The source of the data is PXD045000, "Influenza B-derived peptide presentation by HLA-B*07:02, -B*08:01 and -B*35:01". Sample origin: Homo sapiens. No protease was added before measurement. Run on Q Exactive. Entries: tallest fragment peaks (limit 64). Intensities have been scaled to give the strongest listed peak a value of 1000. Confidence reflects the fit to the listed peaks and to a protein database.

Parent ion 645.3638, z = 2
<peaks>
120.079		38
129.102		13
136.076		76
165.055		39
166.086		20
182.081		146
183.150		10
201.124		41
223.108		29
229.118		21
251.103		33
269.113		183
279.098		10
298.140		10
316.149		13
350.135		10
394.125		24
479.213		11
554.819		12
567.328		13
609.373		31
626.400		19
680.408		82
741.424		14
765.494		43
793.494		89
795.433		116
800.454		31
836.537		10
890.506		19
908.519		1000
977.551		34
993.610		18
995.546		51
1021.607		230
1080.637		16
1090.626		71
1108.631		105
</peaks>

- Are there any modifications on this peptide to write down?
  No modifications to list.

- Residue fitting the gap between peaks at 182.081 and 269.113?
  Gap 87.032: serine (S), residue mass 87.032.

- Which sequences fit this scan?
  LPRLEALDLSY
Match probability: 99%
Competing matches: none found

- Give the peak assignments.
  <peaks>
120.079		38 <n/a>
129.102		13 <n/a>
136.076		76 <Imm-Y>
165.055		39 <n/a>
166.086		20 <n/a>
182.081		146 <y1>
183.150		10 <a2>
201.124		41 <int(LS)>
223.108		29 <n/a>
229.118		21 <int(LD)>
251.103		33 <y2-H2O>
269.113		183 <y2>
279.098		10 <n/a>
298.140		10 <int(DLS-H2O)>
316.149		13 <int(DLS)>
350.135		10 <n/a>
394.125		24 <n/a>
479.213		11 <y4-H2O>
554.819		12 <b10++>
567.328		13 <int(PRLEA)>
609.373		31 <b5>
626.400		19 <n/a>
680.408		82 <b6>
741.424		14 <n/a>
765.494		43 <a7>
793.494		89 <b7>
795.433		116 <n/a>
800.454		31 <n/a>
836.537		10 <n/a>
890.506		19 <b8-H2O>
908.519		1000 <b8>
977.551		34 <n/a>
993.610		18 <a9>
995.546		51 <n/a>
1021.607		230 <b9>
1080.637		16 <a10>
1090.626		71 <b10-H2O>
1108.631		105 <b10>
</peaks>

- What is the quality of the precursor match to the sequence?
  A theoretical m/z of 645.3586 puts the error at +8.0 ppm.

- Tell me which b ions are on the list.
  b5, b6, b7, b8, b9 and b10.

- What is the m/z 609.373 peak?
  m/z: 609.373 | Ion: b5 | Description: the first 5 residues (LPRLE), charge 1+

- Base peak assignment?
  That's b8 at m/z 908.519, in other words the first 8 residues (LPRLEALD), charge 1+.